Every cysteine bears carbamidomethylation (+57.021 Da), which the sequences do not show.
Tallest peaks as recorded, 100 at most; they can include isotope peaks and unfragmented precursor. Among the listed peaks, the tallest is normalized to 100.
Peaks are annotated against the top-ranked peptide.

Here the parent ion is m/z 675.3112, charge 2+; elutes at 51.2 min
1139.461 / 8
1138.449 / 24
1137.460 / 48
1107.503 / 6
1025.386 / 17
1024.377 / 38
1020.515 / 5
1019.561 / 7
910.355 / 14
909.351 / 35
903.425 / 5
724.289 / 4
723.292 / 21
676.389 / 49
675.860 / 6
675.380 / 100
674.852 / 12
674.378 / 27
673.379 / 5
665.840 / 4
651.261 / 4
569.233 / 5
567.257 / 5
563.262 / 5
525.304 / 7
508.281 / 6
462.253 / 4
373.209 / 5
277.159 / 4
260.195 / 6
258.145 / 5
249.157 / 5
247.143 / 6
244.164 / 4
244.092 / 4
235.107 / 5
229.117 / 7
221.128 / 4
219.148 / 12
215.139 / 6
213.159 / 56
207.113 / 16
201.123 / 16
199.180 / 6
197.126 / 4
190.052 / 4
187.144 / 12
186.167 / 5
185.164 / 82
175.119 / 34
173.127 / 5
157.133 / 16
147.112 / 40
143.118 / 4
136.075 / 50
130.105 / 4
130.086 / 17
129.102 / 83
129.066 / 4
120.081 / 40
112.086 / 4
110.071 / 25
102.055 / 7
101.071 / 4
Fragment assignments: 102.055 is E immonium; 112.086 is R-NH3 immonium; 175.119 is y1; 185.164 is a2; 186.167 is a2+i; 213.159 is b2; 563.262 is y4; 569.233 is y9²⁺; 723.292 is y5; 724.289 is y5+i; 909.351 is y7; 910.355 is y7+i; 1024.377 is y8; 1025.386 is y8+i; 1137.460 is y9
Match: LVLDGECCLDR - 0.99
Modifications: only the fixed ones
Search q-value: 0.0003
Precursor neutral mass: 1348.608 Da

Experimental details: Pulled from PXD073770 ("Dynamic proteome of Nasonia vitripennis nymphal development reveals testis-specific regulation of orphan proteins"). The material is from Nasonia vitripennis. The protease used was trypsin. MS instrument: Q Exactive HF.